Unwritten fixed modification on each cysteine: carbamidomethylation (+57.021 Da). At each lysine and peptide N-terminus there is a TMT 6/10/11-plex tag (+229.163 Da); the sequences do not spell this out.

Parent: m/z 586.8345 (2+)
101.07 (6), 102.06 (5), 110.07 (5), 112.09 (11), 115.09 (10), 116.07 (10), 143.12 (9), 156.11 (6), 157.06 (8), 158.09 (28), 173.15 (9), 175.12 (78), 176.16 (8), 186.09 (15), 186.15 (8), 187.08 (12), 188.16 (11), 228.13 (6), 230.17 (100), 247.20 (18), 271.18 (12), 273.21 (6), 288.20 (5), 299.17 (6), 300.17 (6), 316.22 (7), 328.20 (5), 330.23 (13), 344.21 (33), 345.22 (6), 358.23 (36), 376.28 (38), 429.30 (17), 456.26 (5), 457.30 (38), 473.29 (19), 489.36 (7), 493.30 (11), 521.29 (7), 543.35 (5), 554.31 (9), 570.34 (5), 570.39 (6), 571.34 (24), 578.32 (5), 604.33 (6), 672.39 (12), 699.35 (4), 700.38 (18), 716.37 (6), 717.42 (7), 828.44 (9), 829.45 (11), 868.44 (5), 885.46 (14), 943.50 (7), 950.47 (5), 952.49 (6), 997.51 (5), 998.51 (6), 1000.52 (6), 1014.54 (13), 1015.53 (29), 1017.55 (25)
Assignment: NLNEQGLR (high)
Mods: only the fixed ones; Chemical formula: C46[13C]4H86N15[15N]O16; Theoretical neutral mass: 1171.6512 Da; Mass error: +2.7 ppm; Bond coverage: 7 of 7; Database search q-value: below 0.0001; Protein: Collagen alpha-2(VI) chain (Col6a2, Q02788); Observed mass: 1171.654 Da; Residues the ladder does not order: none
Fragment assignments:
m/z 101.07: imm(Q)
m/z 102.06: imm(E)
m/z 112.09: imm(R-NH3)
m/z 158.09: y1-NH3
m/z 175.12: y1
m/z 186.09: internal-QG
m/z 228.13: internal-LN
m/z 230.17: tag ion
m/z 271.18: y2-NH3
m/z 288.20: y2
m/z 299.17: internal-QGL
m/z 316.22: a1
m/z 328.20: y3-NH3
m/z 344.21: b1
m/z 345.22: y3
m/z 429.30: a2
m/z 456.26: y4-NH3
m/z 457.30: b2
m/z 473.29: y4
m/z 543.35: a3
m/z 571.34: b3
m/z 578.32: precursor-NH3++
m/z 672.39: a4
m/z 699.35: y6-NH3
m/z 700.38: b4
m/z 716.37: y6
m/z 828.44: b5
m/z 829.45: y7
m/z 868.44: b6-NH3
m/z 885.46: b6

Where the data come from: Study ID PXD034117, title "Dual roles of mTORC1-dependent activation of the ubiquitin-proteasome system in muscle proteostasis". The biological material was derived from Mus musculus. Sample conditions: material: skeletal muscle. Peptides were produced with trypsin as the protease. Instrument | Q Exactive HF.